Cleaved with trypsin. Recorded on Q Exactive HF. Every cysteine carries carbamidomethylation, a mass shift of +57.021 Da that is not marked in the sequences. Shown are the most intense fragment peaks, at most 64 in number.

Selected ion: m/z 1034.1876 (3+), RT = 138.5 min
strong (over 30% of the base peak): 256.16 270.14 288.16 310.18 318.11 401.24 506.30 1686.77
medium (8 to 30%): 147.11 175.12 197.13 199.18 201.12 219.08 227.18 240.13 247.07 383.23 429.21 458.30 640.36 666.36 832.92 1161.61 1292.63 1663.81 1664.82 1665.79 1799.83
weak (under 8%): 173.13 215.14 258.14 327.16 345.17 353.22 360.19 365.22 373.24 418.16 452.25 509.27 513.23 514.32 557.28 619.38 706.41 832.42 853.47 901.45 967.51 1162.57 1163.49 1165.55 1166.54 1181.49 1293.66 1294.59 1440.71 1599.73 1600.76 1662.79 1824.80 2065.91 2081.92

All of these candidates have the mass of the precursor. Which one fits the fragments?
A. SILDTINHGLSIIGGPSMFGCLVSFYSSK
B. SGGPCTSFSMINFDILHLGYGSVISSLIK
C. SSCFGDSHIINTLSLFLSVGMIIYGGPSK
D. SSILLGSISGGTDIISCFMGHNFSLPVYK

Answer D: SSILLGSISGGTDIISCFMGHNFSLPVYK.

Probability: 0.99
Interpreted peaks: y1+ at 147.11; y2+ at 310.18; y4+ at 506.30; y5+ at 619.38; y6+ at 706.41; y7+ at 853.47; y8+ at 967.51; y10+ at 1161.61; y11+ at 1292.63; y13+ at 1599.73; y14+ at 1686.77; y15+ at 1799.83; y21++ at 1165.55; b3+ at 288.16; b4+ at 401.24; b5+ at 514.32; b3-H2O+ at 270.14; b4-H2O+ at 383.23; b7-H2O+ at 640.36; a4+ at 373.24; internal-SI-CO at 173.13; internal-PV at 197.13; internal-IL-CO at 199.18; internal-SI at 201.12; internal-IL at 227.18; internal-LGS-H2O at 240.13; internal-LGS at 258.14; internal-GSIS at 345.17; internal-PVY at 360.19